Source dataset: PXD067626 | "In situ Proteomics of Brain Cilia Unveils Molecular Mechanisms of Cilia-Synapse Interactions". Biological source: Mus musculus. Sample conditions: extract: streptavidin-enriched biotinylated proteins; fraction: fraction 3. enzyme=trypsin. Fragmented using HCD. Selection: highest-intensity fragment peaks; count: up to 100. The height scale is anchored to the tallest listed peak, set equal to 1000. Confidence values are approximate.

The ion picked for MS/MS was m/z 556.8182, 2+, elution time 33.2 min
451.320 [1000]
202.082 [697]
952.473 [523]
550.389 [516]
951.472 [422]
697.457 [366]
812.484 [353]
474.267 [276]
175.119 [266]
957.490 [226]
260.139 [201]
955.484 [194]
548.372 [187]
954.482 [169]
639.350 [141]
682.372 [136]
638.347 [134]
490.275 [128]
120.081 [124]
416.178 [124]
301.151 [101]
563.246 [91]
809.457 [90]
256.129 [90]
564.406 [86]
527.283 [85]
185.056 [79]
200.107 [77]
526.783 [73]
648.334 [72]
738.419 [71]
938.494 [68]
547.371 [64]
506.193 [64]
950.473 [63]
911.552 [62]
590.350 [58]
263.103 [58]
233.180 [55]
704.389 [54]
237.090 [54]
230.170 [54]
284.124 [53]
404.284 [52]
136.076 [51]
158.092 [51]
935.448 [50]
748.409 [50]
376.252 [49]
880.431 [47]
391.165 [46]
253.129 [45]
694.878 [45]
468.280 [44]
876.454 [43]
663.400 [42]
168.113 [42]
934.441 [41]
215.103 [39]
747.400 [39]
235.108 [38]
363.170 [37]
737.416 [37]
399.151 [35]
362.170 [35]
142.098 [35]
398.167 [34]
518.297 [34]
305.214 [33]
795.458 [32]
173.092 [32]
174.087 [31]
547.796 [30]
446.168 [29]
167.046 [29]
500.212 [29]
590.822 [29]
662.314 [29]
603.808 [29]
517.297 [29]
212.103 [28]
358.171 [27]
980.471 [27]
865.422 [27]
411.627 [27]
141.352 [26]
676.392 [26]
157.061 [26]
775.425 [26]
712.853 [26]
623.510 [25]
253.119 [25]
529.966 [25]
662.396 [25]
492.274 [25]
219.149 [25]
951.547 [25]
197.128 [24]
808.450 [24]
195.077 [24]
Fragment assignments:
m/z 451.320: y1
m/z 550.389: y2
m/z 697.457: y3
m/z 812.484: y4
m/z 911.552: y5
m/z 202.082: b2
m/z 301.151: b3
m/z 416.178: b4
m/z 563.246: b5
m/z 662.314: b6
m/z 795.458: y4-NH3
m/z 185.056: b2-NH3
m/z 284.124: b3-NH3
m/z 398.167: b4-H2O
m/z 399.151: b4-NH3
m/z 174.087: a2
m/z 362.170: VDF internal
m/z 120.081: imm. F
m/z 305.214: tag ion
Likeliest peptide: SNVDFVK[TMTpro]
ID confidence: strong
Modifications: a TMTpro tag on K7
Formula: C44[13C]7H82N10[15N]2O15
Share of listed intensity explained: 39%
Cleavages seen: 5 of 6
Protein's organism: Mus musculus
Precursor neutral mass: 1111.622 Da